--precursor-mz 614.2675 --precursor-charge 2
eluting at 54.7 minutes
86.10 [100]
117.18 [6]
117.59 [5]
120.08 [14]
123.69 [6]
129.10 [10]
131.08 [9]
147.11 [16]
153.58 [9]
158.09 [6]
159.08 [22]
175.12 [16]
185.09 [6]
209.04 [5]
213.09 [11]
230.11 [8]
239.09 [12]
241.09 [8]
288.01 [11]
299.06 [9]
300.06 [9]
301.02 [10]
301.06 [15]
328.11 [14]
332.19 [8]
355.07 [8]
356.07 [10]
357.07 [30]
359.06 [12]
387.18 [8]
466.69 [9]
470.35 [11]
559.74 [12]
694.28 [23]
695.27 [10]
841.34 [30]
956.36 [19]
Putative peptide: TGLDFGTDMDR
Confidence in the match: 90%
Alternatives: none
Modified residues: none
Formula: C50H78N14O20S
Theoretical neutral mass: 1226.5238 Da
Precursor mass error: -2.7 ppm
Cleavages seen: 5 of 10
Neutral mass: 1226.520 Da
Residues whose order the peaks leave open: T1-G2, G6-D10
Labelled peaks:
86.10  imm. L/I
120.08  imm. F
131.08  a(2)
158.09  y(1)-NH3
159.08  b(2)
175.12  y(1)
387.18  b(4)
694.28  y(6)
841.34  y(7)
956.36  y(8)

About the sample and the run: Source species: Nitrospira moscoviensis. The sample: run type: fraction series; strain: M-1; genome: NZ_CP011801.1; material: cells; medium: NOB mineral salts medium with nitrite; setting: membrane bioreactor, steady state; extract: soluble protein fraction, high pH reversed-phase fractionated; fraction: high pH fraction 2. Protein cleavage by trypsin. Tandem mass spectra were obtained on Q Exactive.